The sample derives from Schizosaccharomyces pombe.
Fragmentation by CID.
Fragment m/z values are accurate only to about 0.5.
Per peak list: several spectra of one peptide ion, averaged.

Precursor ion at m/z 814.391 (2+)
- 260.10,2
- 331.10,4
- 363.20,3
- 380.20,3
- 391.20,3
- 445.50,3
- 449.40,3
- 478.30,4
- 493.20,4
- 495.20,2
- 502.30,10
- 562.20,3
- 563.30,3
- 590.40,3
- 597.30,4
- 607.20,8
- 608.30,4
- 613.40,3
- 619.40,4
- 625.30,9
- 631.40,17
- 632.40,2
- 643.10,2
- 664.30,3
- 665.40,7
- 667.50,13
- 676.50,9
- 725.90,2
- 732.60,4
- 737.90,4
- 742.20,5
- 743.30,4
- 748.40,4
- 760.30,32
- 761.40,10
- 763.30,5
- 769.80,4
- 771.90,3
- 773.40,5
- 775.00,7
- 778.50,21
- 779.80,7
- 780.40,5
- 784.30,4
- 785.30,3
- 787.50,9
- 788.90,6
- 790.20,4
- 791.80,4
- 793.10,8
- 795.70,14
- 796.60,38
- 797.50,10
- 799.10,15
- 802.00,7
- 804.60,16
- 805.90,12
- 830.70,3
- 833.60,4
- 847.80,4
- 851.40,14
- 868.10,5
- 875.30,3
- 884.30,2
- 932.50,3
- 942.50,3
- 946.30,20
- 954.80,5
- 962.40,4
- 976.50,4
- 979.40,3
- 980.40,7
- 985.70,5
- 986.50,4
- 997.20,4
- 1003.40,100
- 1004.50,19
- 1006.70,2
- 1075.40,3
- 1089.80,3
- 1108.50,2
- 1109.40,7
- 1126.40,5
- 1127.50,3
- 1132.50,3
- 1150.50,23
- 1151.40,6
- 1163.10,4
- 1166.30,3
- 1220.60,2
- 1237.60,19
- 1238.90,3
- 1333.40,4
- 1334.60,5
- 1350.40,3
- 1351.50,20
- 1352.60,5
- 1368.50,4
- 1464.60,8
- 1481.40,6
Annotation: 1003.40 (y_9), 760.30 (y_7), 1150.50 (y_10), 1351.50 (y_12 or b_12-17), 946.30 (y_8), 1004.50 (y_9 isotope), 1237.60 (y_11), 631.40 (y_6), 851.40 (b_7-17), 667.50 (y_12-18(2+)), 502.30 (y_5), 761.40 (y_7 isotope), 625.30 (b_5), 676.50 (y_12(2+)), 607.20 (b_5-18), 1109.40 (b_9-17), 980.40 (b_8-17), 1151.40 (y_10 isotope), 1126.40 (b_9), 1334.60 (y_12-17), 597.30 (a_5), 331.10 (y_3), 478.30 (b_4), 1368.50 (b_12), 979.40 (b_8-18), 391.20 (b_3), 1132.50 (y_10-18), 1127.50 (b_9 isotope), 363.20 (a_3), 664.30 (b_6-18), 632.40 (y_6 isotope), 260.10 (y_2), 1108.50 (b_9-18)
Putative peptide: YLNSFGWEEGNALK (confidence 99%)
Modifications: none
Elemental formula: C75H106N18O23
Calculated monoisotopic mass: 1626.7678 Da
Share of listed intensity explained: 51%
Protein: Uncharacterized protein C1952.02 (SPAC1952.02, Q9UUK4)
Residues: 7-20